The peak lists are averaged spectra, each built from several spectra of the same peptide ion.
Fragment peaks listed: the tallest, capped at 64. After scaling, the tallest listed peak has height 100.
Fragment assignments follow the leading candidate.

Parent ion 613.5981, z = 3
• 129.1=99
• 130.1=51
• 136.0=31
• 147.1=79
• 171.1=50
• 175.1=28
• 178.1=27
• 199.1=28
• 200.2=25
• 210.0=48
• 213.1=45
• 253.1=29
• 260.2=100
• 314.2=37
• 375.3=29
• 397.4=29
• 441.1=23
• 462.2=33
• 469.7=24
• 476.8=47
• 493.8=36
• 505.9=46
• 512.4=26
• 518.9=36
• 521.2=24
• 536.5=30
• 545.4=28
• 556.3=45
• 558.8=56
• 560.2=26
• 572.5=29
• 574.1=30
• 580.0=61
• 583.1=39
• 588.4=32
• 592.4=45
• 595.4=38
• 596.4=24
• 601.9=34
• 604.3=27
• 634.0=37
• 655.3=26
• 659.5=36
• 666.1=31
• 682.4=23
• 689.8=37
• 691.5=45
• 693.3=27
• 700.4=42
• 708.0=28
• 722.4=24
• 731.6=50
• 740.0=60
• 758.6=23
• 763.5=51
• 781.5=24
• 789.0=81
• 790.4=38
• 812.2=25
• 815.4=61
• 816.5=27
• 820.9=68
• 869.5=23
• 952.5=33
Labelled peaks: y1 = 147.1; y2 = 260.2; y3 = 375.3; y4 = 512.4; y6 = 700.4; y7 = 815.4; y8 = 952.5; y8^2+ = 476.8; y9^2+ = 545.4; y12^2+ = 689.8; y13^2+ = 763.5; y14^2+ = 820.9; y15^2+ = 869.5; b2 = 199.1; b3 = 314.2; b14^2+ = 790.4; y6-H2O = 682.4; b12-H2O^2+ = 655.3; b14-H2O^2+ = 781.5; a2 = 171.1; y7 M+1 = 816.5
Interpretation: TPDM(ox)SAMHHDTSHDLK
P(correct): 0.90
Alternative assignments: TPDMSAM(ox)HHDTSHDLK [0.10]
Formula: C74H115N23O28S2
Monoisotopic mass: 1837.7723 Da
Cleavages seen: 12 of 15
Order taken from the database: S5-M7, T11-S12

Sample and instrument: The sample derives from Zea mays. Fragmentation method: HCD. Fragment masses are of low resolution, good to about 0.5 m/z.